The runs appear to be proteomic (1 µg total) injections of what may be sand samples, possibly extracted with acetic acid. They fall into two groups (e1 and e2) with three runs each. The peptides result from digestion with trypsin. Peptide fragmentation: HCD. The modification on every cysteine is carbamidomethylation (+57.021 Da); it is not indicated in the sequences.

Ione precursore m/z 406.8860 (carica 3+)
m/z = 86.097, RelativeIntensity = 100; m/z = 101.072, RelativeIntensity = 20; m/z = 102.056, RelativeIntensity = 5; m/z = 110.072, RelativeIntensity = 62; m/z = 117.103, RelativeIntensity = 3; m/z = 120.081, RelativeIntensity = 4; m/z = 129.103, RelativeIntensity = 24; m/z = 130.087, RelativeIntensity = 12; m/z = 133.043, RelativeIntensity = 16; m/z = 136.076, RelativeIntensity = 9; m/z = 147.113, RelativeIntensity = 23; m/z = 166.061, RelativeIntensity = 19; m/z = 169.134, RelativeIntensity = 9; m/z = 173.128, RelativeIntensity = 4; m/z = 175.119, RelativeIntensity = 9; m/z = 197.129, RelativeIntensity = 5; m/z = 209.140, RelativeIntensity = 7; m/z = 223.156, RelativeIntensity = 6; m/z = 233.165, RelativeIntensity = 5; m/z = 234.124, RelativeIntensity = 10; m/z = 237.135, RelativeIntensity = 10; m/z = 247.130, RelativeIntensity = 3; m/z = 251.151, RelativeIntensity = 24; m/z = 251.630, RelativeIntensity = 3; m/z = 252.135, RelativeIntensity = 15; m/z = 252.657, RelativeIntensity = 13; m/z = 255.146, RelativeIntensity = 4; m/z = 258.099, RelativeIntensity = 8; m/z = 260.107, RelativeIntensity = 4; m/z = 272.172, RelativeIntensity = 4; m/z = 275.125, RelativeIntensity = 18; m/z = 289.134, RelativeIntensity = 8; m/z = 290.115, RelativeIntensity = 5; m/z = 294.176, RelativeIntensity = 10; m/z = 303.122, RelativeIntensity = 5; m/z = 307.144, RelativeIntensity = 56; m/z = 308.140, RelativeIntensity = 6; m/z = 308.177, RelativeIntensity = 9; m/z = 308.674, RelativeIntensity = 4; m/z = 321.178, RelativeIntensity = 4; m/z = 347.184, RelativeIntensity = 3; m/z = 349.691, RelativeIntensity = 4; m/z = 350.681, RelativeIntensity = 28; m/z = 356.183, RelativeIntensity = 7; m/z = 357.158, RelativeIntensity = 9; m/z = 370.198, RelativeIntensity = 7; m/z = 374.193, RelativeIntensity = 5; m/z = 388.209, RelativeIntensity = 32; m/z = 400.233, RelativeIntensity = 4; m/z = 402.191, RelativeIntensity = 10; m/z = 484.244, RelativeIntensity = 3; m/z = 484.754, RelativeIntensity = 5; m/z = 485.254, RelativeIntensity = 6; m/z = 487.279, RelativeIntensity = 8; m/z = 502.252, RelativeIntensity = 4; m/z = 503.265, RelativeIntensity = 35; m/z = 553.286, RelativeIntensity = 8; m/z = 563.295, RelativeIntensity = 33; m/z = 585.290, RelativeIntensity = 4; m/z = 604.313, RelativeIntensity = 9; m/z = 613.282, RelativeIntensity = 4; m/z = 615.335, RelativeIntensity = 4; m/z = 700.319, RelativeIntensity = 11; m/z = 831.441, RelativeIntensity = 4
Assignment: IHHVQTPVCK
Confidence in the match: high
Cleavages seen: 8 of 9
Specificity: one end was not made by the enzyme
Annotation: 86.097 = immonium L/I; 101.072 = immonium Q; 110.072 = immonium H; 129.103 = y1-H2O; 130.087 = y1-NH3; 133.043 = immonium C(cam); 147.113 = y1; 169.134 = internal-PV-CO; 197.129 = internal-PV; 209.140 = internal-HV-CO; 223.156 = a2; 237.135 = internal-HV; 247.130 = internal-HH-CO; 251.151 = b2; 252.135 = y4^2; 260.107 = internal-VC; 275.125 = internal-HH; 289.134 = y2-H2O; 290.115 = y2-NH3; 307.144 = y2; 349.691 = b6-H2O^2; 357.158 = internal-PVC; 370.198 = b3-H2O; 374.193 = internal-HHV; 388.209 = b3; 484.754 = y8^2; 485.254 = y4-H2O; 487.279 = b4; 502.252 = internal-HHVQ; 503.265 = y4; 553.286 = y9^2; 604.313 = y5; 615.335 = b5; 831.441 = y7